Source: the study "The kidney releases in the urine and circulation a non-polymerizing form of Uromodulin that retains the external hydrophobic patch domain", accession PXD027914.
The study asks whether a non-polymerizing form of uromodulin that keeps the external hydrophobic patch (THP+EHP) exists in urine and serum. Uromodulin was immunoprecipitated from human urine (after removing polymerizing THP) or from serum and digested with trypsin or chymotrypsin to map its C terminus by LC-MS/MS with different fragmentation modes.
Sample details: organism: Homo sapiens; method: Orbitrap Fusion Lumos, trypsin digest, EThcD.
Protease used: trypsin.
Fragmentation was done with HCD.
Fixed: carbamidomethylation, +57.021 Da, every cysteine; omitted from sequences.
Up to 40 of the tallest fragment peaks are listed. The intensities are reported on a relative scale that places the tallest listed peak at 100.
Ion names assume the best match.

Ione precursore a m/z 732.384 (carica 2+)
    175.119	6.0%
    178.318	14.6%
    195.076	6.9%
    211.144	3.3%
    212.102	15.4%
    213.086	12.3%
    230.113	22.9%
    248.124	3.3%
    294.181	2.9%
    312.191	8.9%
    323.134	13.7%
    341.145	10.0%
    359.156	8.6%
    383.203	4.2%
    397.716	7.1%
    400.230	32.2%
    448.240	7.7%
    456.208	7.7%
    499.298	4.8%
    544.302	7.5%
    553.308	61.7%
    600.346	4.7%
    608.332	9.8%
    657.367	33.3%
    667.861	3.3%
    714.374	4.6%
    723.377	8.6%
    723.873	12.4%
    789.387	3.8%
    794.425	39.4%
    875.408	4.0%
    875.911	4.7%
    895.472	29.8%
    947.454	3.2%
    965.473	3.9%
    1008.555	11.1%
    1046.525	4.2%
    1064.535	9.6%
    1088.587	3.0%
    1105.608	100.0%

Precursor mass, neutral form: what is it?
1462.753 Da = 2 × (m/z − 1.00728).

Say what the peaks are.
175.119 y1 | 400.230 y3 | 499.298 y4 | 600.346 y5 | 657.367 y6 | 794.425 y7 | 397.716 y7++ | 895.472 y8 | 448.240 y8++ | 1008.555 y9 | 1105.608 y10 | 553.308 y10++ | 667.861 y12++ | 359.156 b3 | 456.208 b4 | 965.473 b9 | 1064.535 b10 | 383.203 y3-NH3 | 1088.587 y10-NH3 | 544.302 y10-H2O++ | 608.332 y11-H2O++ | 213.086 b2-H2O | 341.145 b3-H2O | 789.387 b7-H2O | 947.454 b9-H2O | 1046.525 b10-H2O | 723.377 prec-H2O++ | 723.873 prec-NH3++ | 211.144 int PL | 212.102 int TQ-H2O | 230.113 int TQ | 294.181 int PLT-H2O | 312.191 int PLT

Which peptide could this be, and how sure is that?
[Acetyl]-STQPLTHGTVPQR
Estimated confidence: secure